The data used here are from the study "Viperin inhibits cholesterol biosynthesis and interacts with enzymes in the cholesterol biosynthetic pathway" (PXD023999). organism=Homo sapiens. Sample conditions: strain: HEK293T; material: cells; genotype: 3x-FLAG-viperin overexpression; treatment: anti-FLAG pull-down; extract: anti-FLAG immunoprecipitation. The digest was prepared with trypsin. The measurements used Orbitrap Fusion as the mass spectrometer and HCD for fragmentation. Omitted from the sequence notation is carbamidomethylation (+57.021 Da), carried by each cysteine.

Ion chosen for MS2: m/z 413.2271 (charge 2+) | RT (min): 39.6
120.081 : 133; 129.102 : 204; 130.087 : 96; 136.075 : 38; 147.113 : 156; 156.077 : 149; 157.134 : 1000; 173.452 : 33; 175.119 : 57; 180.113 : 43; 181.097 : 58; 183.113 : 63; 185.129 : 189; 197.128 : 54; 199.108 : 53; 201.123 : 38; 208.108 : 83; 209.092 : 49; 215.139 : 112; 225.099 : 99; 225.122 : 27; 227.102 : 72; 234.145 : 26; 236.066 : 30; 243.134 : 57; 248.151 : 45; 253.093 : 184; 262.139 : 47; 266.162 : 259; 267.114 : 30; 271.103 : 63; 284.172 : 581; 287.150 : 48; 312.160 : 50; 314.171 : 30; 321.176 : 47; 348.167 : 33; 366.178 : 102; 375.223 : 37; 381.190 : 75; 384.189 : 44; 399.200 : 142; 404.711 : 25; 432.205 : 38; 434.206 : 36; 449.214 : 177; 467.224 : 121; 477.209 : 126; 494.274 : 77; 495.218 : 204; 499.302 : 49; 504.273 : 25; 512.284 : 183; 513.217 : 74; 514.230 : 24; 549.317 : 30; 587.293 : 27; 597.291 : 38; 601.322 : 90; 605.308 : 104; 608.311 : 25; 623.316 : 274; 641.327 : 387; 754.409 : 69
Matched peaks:
* 147.113 = y1+
* 284.172 = y2+
* 399.200 = y3+
* 512.284 = y4+
* 641.327 = y5+
* 754.409 = y6+
* 185.129 = b2+
* 314.171 = b3+
* 129.102 = y1-H2O+
* 130.087 = y1-NH3+
* 266.162 = y2-H2O+
* 381.190 = y3-H2O+
* 494.274 = y4-H2O+
* 623.316 = y5-H2O+
* 312.160 = y5-H2O++
* 157.134 = a2+
* 404.711 = precursor-NH3++
* 215.139 = internal LE-CO
* 225.099 = internal DH-CO
* 225.122 = internal LE-H2O
* 243.134 = internal LE
* 253.093 = internal DH
* 366.178 = internal LDH
* 495.218 = internal ELDH
Candidate: ALELDHK
Reliability: confident
Mods: none
Elemental formula: C36H60N10O12
Mass error: +0.5 ppm
Explained intensity: 66%
Cleavages seen: 6 of 6
Stretches of unproven order: none